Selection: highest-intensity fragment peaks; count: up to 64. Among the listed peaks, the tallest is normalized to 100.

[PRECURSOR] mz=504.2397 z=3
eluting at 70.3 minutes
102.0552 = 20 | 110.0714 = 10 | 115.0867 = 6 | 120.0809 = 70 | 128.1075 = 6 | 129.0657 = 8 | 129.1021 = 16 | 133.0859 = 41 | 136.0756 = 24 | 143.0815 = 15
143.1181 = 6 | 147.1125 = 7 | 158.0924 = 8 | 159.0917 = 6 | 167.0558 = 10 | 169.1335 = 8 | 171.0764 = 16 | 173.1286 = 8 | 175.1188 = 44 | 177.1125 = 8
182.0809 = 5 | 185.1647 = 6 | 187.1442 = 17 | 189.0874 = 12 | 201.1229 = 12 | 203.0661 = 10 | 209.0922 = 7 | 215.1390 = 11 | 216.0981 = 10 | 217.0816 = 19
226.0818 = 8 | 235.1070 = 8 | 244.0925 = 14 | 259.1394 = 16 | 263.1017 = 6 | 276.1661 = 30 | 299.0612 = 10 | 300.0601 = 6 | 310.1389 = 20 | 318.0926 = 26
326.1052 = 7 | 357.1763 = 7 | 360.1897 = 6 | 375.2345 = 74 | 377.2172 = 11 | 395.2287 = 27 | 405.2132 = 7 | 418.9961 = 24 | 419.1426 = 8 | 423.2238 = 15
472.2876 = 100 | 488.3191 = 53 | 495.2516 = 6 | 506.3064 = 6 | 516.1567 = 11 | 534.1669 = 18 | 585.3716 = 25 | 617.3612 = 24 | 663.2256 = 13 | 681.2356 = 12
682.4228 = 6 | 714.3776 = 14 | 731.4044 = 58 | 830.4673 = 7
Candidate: TDSDDFVNELVTR - 0.99
Modifications: none
Formula: C63H99N17O26
Theoretical neutral mass: 1509.6947 Da
Precursor error: +1.7 ppm
Cleavages seen: 10 of 12
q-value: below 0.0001
Source protein: GH03795p (Dmel\CG18178, Q9VT38)
Protein's organism: Drosophila melanogaster
Precursor neutral mass: 1509.697 Da
Assigned peaks: 102.0552: imm(E), 120.0809: imm(F), 158.0924: y1-NH3, 173.1286: internal VT-CO, 175.1188: y1, 189.0874: a2, 201.1229: internal VT, 203.0661: internal DS, 216.0981: internal NE-CO, 217.0816: b2, 226.0818: internal NE-H2O, 235.1070: internal DF-CO, 244.0925: internal NE, 259.1394: y2-NH3, 263.1017: internal DF, 276.1661: y2, 318.0926: internal DSD, 357.1763: internal NEL, 375.2345: y3, 419.1426: b4, 488.3191: y4, 516.1567: b5-H2O, 534.1669: b5, 617.3612: y5, 663.2256: b6-H2O, 681.2356: b6, 714.3776: y6-NH3, 731.4044: y6, 830.4673: y7

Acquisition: Taxon: Drosophila melanogaster. Digestion protease: trypsin. Mass spectrometer Q Exactive, fragmentation HCD.